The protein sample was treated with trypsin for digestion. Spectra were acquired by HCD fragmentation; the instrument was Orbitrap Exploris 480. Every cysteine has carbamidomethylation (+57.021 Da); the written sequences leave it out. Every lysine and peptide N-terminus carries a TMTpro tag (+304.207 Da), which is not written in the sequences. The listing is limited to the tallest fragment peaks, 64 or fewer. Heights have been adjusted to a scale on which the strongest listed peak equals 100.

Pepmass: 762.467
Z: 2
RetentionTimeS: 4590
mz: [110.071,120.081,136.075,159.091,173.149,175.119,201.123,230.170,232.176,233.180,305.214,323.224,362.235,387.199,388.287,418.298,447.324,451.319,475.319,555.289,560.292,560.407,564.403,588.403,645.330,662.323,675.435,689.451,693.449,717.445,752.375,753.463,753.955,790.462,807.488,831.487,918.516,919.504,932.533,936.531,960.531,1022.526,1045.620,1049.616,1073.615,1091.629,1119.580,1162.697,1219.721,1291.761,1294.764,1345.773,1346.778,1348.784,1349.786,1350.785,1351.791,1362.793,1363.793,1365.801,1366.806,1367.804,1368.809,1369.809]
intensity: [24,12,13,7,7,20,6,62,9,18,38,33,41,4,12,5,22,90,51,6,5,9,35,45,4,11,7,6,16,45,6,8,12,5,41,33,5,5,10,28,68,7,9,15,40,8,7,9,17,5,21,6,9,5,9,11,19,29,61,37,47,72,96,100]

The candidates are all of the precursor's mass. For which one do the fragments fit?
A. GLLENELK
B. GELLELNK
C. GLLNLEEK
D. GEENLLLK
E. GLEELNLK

Choice A, GLLENELK. Matched fragment ions of the b and y series: 14 for A, 6 for B, 8 for C, 6 for D and 8 for E.

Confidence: near certain, 99%
Fragment matches:
451.319	y1
960.531	b6
475.319	b2
588.403	b3
717.445	b4
807.488	y4
362.235	b1
1073.615	b7
305.214	cleaved tag
564.403	y2
831.487	b5
936.531	y5
447.324	a2
693.449	y3
1049.616	y6
753.955	prec-NH3^2
932.533	a6
1162.697	y7
560.407	a3
1045.620	a7
753.463	prec-H2O^2
675.435	y3-H2O
689.451	a4
918.516	y5-H2O
790.462	y4-NH3
919.504	y5-NH3